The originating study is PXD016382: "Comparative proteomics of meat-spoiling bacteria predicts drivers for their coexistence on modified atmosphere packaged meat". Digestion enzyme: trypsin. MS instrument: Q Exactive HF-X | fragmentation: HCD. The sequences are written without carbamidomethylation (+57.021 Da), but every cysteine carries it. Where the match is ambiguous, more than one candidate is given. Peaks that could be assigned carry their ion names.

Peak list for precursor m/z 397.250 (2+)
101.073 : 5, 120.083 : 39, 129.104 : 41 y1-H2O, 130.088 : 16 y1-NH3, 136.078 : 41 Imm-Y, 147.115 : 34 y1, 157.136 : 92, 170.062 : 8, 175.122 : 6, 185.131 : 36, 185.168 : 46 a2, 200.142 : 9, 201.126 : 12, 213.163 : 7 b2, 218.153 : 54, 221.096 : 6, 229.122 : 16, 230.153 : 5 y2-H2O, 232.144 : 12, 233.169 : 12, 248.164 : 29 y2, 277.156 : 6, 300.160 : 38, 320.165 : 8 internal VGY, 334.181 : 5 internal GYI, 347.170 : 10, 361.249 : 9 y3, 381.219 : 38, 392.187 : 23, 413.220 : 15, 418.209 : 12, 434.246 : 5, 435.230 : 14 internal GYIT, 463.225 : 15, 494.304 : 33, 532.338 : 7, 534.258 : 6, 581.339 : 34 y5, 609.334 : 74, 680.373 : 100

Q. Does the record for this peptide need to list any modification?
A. Negative.

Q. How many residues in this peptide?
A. 7 residues long.

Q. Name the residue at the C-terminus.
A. K, lysine.

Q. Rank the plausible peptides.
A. {"IVGYITK": "probable, 95%"}
Further peaks fit a co-eluting peptide: LADLYAK (2+), giving b2 185.131, y2 218.153, b3 300.160, y3 381.219, y4 494.304, y5 609.334, y6 680.373